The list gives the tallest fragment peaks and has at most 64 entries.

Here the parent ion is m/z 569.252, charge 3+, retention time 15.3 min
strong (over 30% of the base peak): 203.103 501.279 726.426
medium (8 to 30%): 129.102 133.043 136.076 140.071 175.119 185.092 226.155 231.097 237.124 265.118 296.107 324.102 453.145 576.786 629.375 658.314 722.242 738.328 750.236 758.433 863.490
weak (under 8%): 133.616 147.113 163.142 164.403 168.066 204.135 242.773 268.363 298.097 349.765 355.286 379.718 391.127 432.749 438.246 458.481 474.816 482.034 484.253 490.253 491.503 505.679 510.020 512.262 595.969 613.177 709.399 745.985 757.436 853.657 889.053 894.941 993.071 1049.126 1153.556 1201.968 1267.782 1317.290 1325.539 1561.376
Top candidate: TEC(cam)YEC(cam)HPKPTQR
Est. probability: 99%
Modifications: carbamidomethylation on C3 and carbamidomethylation on C6
Source protein: SUMO-activating enzyme subunit 2 (UBA2, Q9UBT2)
Species: Homo sapiens
Measured neutral mass: 1704.734 Da
Order taken from the database: T1-E2, P10-Q12
Interpreted peaks:
726.43 y6
203.10 a2
501.28 y4
738.33 y11^2
658.31 y10^2
231.10 b2
296.11 int(C(cam)Y-CO)
133.04 imm(C(cam))
453.15 int(EC(cam)Y)
175.12 y1
226.16 int(PK)
629.38 y5
136.08 imm(Y)
576.79 y9^2
863.49 y7
324.10 int(C(cam)Y)
298.10 int(C(cam)H)
512.26 y8^2
613.18 int(C(cam)YEC(cam))
484.25 y4-NH3
391.13 b3
709.40 y6-NH3

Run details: Taxonomy: Homo sapiens. The sample: clinical group: histologically normal; time: fetal; material: ovary; extract: basic reversed-phase peptide fractionation; method: basic reversed-phase fractionation, LTQ Orbitrap Elite; fraction: 24. Fragmentation was done with HCD.